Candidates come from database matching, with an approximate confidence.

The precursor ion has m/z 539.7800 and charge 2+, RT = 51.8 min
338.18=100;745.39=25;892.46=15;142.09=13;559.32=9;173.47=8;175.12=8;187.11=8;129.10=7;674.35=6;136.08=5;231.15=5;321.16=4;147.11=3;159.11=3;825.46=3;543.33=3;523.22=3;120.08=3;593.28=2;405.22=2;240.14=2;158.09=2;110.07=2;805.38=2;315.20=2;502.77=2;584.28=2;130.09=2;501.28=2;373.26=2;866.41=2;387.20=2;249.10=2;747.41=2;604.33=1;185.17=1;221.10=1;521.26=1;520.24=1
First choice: K[+58.0055]FADGEVVR (0.75); alternatively something unlisted (0.25)
Interpreted peaks: 175.12 (y1); 373.26 (y3); 559.32 (y5); 674.35 (y6); 745.39 (y7); 892.46 (y8); 405.22 (b3); 520.24 (b4); 805.38 (b7); 158.09 (y1-NH3); 387.20 (b3-H2O); 159.11 (a1); 120.08 (immonium F)

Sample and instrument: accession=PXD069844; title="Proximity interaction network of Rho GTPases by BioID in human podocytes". Organism: Homo sapiens. Doxycycline-induced BirA-Rho GTPase, 50 uM biotin 16 h, RIPA lysis, streptavidin pulldown, gel stacking band, trypsin digestion, nanoLC 3 h gradient, Orbitrap Fusion HCD, Mascot search. Conditions of this sample: material: immortalized podocytes, streptavidin pulldown; treatment: BioID bait Rac1; genotype: nucleotide-free mutant. Proteins were subjected to digestion with trypsin. The peptides were measured on Orbitrap Fusion.